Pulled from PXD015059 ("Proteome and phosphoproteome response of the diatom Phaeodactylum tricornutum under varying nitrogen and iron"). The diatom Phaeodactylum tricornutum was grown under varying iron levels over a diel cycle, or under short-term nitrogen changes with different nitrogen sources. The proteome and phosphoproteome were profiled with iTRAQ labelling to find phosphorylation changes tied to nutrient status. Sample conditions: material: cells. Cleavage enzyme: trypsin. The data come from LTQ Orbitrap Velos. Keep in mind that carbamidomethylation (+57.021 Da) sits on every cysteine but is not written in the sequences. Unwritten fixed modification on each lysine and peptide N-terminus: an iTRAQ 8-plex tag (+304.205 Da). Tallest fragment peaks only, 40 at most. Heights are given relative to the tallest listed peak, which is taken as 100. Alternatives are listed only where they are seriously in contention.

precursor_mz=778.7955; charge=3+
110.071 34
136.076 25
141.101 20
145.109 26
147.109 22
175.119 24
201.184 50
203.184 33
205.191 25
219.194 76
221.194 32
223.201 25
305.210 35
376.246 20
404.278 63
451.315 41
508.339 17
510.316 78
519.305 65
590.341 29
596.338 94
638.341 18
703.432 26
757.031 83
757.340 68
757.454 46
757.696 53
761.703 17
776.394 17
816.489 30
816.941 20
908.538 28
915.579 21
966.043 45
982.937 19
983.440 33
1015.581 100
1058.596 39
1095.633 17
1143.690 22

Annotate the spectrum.
451.32 → y1
508.34 → y2
510.32 → y7++
596.34 → y9++
908.54 → y15++
966.04 → y16++
404.28 → b1
519.31 → b2
590.34 → b3
703.43 → b4
915.58 → b6
1143.69 → b8
305.21 → intact tag

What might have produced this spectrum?
VDAILVLDGDGNRLAGK
ID confidence: 99%

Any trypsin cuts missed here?
1 found, after R13.

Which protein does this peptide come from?
Coatomer subunit zeta (PTTT1_LOCUS42870, A0A8J9SEQ5), residues 3 to 19.